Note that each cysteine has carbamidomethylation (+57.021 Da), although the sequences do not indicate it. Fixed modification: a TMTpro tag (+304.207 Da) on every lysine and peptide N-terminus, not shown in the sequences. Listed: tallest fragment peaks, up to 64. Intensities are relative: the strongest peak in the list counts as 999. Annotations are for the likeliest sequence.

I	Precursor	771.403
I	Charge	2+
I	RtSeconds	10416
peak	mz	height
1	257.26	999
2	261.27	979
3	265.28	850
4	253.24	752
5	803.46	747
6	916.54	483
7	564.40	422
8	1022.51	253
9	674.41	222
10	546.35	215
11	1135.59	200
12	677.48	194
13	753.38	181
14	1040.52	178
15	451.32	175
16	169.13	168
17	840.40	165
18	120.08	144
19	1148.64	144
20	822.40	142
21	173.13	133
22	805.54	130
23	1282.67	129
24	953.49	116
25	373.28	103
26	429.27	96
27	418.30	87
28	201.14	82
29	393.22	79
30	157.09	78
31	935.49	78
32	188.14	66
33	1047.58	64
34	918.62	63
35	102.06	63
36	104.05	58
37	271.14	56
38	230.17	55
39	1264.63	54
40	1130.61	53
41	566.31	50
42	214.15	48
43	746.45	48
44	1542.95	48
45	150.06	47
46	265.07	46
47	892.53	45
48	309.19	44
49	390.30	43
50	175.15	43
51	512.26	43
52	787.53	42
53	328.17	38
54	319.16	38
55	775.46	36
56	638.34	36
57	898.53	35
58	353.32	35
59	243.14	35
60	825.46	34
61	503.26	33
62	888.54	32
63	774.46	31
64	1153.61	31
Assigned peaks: 150.06 y(1)+ | 418.30 b(1)+ | 546.35 b(2)+ | 674.41 b(3)+ | 803.46 b(4)+ | 916.54 b(5)+ | 1047.58 b(6)+ | 1148.64 b(7)+ | 898.53 b(5)-H2O+ | 1130.61 b(7)-H2O+ | 390.30 a(1)+ | 775.46 a(4)+ | 102.06 immonium E | 104.05 immonium M
Top hit: LQQELMTLMM, probability 99%
Elemental formula: C60[13C]7H117N13[15N]2O19S3
Theoretical neutral mass: 1540.7988 Da
Backbone bonds with an ion: 8 of 9
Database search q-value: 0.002
Neutral mass: 1540.791 Da
Termini: one end was not made by the enzyme
Order taken from the database: L8-M9

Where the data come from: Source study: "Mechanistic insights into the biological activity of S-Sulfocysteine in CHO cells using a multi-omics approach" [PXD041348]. The sample was prepared from Cricetulus griseus. Sample details: run type: fraction series; strain: CHO-K1 GS; material: cells; extract: tryptic peptides, high pH reversed-phase fraction; fraction: fraction 3. Proteins were proteolysed with trypsin. Instrument used: timsTOF Pro.